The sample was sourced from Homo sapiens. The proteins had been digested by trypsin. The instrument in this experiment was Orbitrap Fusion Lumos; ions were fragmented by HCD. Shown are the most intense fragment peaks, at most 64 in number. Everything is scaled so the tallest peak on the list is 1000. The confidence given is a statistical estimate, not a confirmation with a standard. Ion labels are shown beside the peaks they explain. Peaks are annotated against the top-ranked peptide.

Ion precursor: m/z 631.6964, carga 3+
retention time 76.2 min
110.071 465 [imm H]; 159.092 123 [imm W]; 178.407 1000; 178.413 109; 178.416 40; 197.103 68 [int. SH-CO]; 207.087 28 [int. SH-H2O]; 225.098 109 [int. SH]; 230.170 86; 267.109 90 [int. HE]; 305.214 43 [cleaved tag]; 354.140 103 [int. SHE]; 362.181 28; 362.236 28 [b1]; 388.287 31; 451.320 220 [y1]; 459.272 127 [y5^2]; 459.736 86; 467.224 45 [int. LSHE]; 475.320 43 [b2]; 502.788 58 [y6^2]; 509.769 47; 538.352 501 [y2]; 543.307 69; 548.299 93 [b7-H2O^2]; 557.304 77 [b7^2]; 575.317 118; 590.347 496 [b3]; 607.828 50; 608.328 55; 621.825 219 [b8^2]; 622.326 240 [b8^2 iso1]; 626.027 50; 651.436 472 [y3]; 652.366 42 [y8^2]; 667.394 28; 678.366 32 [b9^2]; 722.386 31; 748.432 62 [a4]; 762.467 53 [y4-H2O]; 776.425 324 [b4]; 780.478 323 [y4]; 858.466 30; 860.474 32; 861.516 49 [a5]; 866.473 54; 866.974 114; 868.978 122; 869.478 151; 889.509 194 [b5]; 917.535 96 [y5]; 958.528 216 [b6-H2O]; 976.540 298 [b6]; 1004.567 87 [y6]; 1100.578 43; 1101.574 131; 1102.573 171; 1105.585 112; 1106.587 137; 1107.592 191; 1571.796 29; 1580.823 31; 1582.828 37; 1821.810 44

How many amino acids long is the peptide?
The peptide is 11 residues long.

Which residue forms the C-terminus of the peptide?
K = lysine.

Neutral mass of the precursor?
Evaluating 3 × (m/z − 1.00728) gives 1892.067 Da.

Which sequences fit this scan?
[TMTpro]-GLDWLSHELSK[TMTpro]
Posterior probability: 99%